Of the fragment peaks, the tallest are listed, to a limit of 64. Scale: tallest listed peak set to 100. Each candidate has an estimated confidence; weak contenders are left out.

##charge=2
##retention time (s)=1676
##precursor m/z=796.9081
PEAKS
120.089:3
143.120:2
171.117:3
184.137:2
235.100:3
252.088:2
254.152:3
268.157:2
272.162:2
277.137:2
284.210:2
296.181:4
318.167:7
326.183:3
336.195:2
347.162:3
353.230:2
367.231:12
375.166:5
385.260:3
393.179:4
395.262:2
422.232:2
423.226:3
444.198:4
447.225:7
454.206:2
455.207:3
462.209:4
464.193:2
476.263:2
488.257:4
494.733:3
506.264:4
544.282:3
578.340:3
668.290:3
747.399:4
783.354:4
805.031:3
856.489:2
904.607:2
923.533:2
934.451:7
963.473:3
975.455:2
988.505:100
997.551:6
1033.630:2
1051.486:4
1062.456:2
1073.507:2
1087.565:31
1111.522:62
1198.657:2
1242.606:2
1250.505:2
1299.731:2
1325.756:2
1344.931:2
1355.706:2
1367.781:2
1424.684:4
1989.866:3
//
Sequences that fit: unidentified

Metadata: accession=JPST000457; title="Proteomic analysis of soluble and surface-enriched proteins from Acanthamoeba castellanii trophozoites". Recorded for this sample: organism: Acanthamoeba castellanii; material: trophozoite cells; method: SDS-PAGE gel bands, nanoESI LC-MS/MS. Proteolytic enzyme: trypsin.